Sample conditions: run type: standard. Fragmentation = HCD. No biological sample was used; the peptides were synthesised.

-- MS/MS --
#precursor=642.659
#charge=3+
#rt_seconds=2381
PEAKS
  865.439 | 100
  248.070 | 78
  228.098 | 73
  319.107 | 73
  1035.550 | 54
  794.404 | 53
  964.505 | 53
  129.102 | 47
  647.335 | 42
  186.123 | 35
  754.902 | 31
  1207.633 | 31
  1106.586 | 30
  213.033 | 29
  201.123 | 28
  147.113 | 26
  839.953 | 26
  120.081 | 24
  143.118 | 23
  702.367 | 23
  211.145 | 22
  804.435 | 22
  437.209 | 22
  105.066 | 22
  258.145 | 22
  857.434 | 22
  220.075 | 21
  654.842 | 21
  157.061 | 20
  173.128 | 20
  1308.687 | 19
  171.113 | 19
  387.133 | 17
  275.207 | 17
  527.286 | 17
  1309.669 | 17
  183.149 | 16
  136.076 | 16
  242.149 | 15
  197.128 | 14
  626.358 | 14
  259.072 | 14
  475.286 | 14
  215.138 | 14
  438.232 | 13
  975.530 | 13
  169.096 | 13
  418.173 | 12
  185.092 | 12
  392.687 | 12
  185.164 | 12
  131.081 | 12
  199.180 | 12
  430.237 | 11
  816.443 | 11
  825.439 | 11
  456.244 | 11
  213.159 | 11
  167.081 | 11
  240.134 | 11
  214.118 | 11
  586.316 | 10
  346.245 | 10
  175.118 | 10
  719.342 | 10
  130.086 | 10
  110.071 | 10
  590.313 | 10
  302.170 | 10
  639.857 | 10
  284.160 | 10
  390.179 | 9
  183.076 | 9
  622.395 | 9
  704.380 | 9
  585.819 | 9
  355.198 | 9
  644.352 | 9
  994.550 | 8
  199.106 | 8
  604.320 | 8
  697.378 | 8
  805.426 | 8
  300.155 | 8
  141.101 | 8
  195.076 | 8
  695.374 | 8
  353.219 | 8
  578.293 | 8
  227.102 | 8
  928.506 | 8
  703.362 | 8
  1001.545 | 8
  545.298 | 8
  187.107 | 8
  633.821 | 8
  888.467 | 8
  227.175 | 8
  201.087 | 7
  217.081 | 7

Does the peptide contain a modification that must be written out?
Yes. Modification(s): carbamidomethylation on C2.

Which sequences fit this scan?
SC[Carbamidomethyl]AVSLTTAAVAFGDEAKK - 0.99

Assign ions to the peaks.
immonium F	120.081
y1-H2O	129.102
y1-NH3	130.086
int AV-CO	143.118
y1	147.113
int VS-H2O	169.096
int AV	171.113
int SL-CO	173.128
int EA-H2O	183.076
int VS	187.107
int LT-H2O	197.128
int EA	201.087
int SL	201.123
int LT	215.138
a2	220.075
int AVS-H2O	240.134
int AAV	242.149
b2	248.070
int AVS	258.145
y2	275.207
int SLT-H2O	284.160
int SLT	302.170
b3	319.107
y3	346.245
a4	390.179
b4	418.173
y4	475.286
y5	590.313
y12++	604.320
y6	647.335
y13++	654.842
b7	719.342
y15++	754.902
y7	794.404
y16++	804.435
y17++	839.953
y8	865.439
y9	964.505
y10	1035.550
y11	1106.586
y12	1207.633
y13	1308.687

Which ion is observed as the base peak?
What appears at m/z 865.439 is y8, namely the last 8 residues (AFGDEAKK), charge 1+.

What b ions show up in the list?
b2, b3, b4 and b7.

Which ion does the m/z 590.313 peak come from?
mz=590.313; ion=y5; description=the last 5 residues (DEAKK), charge 1+

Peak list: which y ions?
y1, y2, y3, y4, y5, y6, y7, y8, y9, y10, y11, y12, y13, y15, y16 and y17.